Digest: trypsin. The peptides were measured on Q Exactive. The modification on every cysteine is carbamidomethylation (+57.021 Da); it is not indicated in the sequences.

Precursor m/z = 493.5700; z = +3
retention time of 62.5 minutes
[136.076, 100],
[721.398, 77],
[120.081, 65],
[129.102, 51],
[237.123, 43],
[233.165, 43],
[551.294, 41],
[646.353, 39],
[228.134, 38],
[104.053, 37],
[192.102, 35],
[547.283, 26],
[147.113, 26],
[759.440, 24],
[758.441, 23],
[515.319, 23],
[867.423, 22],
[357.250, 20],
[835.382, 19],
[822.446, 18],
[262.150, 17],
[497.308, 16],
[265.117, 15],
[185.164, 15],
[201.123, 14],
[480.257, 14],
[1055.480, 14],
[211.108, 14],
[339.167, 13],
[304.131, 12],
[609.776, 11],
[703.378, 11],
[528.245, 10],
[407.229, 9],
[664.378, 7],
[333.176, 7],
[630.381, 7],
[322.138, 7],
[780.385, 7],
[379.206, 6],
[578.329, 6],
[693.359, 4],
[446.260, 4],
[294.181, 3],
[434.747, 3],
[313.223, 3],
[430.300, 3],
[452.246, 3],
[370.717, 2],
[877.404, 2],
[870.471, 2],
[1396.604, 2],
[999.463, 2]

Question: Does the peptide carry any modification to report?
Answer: No, none to report.

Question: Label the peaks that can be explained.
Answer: 147.113 y1 | 578.329 y5 | 693.359 y6 | 780.385 y7 | 867.423 y8 | 1055.480 y10 | 528.245 y10²⁺ | 609.776 y11²⁺ | 129.102 y1-H2O | 233.165 a2 | 304.131 int TAM | 104.053 M immonium | 120.081 F immonium | 136.076 Y immonium

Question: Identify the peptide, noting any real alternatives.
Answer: LFYGMSSDTAMKK, 99%

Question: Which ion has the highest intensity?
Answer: m/z 136.076 corresponds to Y immonium, i.e. the immonium ion of tyrosine.